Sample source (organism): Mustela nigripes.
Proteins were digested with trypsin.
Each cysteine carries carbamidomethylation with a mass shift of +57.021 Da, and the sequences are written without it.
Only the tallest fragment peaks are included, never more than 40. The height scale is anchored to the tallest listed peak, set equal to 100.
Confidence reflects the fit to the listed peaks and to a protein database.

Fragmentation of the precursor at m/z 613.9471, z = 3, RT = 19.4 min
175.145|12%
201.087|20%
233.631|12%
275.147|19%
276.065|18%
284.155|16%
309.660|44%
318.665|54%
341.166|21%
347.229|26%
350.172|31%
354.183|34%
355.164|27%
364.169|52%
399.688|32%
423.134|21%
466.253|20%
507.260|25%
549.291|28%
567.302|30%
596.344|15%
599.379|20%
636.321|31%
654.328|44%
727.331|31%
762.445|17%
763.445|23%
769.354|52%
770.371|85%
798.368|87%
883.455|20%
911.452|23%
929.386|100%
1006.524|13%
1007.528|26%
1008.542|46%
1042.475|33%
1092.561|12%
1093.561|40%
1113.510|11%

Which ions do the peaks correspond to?
y3	347.229
y4	507.260
y5	654.328
y6	769.354
y7	929.386
y8	1042.475
y9	1113.510
b4	466.253
b4^2+	233.631
b5	567.302
b5^2+	284.155
b6	727.331
b6^2+	364.169
b7	798.368
b7^2+	399.688
b8	911.452
y5-18	636.321
y5-18^2+	318.665
b5-18	549.291
b5-18^2+	275.147
b6-18^2+	355.164
a7	770.371
a8	883.455
internal CD	276.065
internal CDF	423.134

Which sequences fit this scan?
RHTATCALCDFCSLK [0.99]

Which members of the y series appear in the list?
y3, y4, y5, y6, y7, y8 and y9.

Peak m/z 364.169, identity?
What appears at m/z 364.169 is b6^2+, namely the first 6 residues (RHTATC), charge 2+.

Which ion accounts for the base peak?
m/z 929.386 is assigned as y7, that is, the last 7 residues (CDFCSLK), charge 1+.